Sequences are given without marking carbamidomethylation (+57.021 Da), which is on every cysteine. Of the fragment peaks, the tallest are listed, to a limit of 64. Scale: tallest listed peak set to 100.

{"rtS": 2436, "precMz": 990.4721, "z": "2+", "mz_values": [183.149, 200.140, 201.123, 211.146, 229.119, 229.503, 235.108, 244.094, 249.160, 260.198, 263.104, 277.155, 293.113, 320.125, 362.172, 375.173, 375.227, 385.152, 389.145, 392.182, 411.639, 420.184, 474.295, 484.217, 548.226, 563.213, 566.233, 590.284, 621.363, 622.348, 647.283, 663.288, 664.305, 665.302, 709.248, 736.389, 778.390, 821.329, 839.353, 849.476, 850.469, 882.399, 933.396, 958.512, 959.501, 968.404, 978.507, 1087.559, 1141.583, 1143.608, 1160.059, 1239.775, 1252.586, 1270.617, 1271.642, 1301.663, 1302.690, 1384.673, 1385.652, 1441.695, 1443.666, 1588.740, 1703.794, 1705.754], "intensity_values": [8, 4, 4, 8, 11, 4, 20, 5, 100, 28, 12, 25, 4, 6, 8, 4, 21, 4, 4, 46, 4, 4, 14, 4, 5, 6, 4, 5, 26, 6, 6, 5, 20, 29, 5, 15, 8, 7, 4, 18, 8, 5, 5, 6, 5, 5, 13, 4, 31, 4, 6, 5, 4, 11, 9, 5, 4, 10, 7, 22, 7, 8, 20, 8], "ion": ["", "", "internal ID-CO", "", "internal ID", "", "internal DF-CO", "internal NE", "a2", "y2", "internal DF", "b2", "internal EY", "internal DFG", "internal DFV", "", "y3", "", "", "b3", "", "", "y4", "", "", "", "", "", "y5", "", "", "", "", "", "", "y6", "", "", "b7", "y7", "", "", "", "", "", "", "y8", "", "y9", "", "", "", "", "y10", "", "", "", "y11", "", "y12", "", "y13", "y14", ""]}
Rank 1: YIDFGNEYELDFVDIK
Estimated probability: 0.99
Calculated mass: 1978.9200 Da; Precursor error: +4.9 ppm; Explained intensity: 66%; Observed mass: 1978.930 Da; Order not shown by the fragments: Y1-I2, I15-K16

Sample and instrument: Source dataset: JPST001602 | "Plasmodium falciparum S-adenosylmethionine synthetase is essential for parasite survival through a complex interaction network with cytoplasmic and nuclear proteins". Recorded for this sample: organism: Plasmodium falciparum; strain: NF54; extract: streptavidin pull-down of biotinylated proteins; method: nanoLC-MS/MS Orbitrap Exploris 480 DDA positive mode. The peptides result from digestion with trypsin. Peptides were fragmented with HCD.